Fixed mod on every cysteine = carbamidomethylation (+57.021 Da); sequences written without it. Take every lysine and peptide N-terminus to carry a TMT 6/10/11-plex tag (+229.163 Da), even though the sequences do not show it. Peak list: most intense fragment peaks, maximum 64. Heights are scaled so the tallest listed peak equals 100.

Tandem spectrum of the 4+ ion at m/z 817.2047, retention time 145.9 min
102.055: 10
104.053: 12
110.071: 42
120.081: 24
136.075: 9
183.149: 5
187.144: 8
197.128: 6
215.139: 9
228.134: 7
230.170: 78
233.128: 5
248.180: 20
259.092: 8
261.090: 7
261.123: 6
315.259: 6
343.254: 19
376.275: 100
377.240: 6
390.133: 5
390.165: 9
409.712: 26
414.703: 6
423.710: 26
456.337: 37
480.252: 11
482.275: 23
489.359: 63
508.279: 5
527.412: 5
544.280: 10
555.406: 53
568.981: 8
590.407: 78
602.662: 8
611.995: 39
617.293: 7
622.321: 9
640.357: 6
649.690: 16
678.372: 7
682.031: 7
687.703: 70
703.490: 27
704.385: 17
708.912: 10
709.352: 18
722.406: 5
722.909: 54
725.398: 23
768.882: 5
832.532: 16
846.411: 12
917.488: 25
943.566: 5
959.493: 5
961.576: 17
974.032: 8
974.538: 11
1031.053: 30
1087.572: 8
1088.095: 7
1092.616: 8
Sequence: FMNSHLQKPYEINLMEELTLK (prob. 99%)
Modified residues: only the fixed ones | Elemental formula: C140[13C]12H244N31[15N]3O40S2 | Precursor error: +1.2 ppm | Backbone bonds with an ion: 19 of 20 | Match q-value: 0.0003 | Protein match: Probable ATP-dependent RNA helicase DDX6 (Ddx6, P54823) | Order taken from the database: P9-Y10
Matched peaks: imm(E) = 102.055; imm(M) = 104.053; imm(H) = 110.071; imm(F) = 120.081; imm(Y) = 136.075; internal-LT-CO = 187.144; internal-LT-H2O = 197.128; internal-LT = 215.139; internal-IN = 228.134; whole tag = 230.170; internal-PY-CO = 233.128; internal-EE = 259.092; internal-ME = 261.090; internal-PY = 261.123; y1 = 376.275; b1 = 377.240; internal-MEE = 390.133; internal-PYE = 390.165; b5-H2O++ = 414.703; b5++ = 423.710; b6++ = 480.252; b8+++ = 482.275; y2 = 489.359; b2 = 508.279; b7++ = 544.280; b10+++ = 568.981; y3 = 590.407; b11+++ = 611.995; internal-PYEIN = 617.293; b3 = 622.321; b12+++ = 649.690; b13+++ = 687.703; y4 = 703.490; b4 = 709.352; b8++ = 722.909; b14+++ = 725.398; y5 = 832.532; b5 = 846.411; b11++ = 917.488; y6-H2O = 943.566; b6 = 959.493; y6 = 961.576; b12++ = 974.032; b12++ isotope = 974.538; b13++ = 1031.053; y7 = 1092.616

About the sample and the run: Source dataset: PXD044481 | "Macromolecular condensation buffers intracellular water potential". organism=Mus musculus. Conditions of this sample: material: primary lung fibroblasts; tmt channels: control, hypoosmotic, hyperosmotic, low temperature, high temperature (duplicates) mixed in one run. Proteins were digested with trypsin. Precursors were fragmented using HCD; instrument: Q Exactive.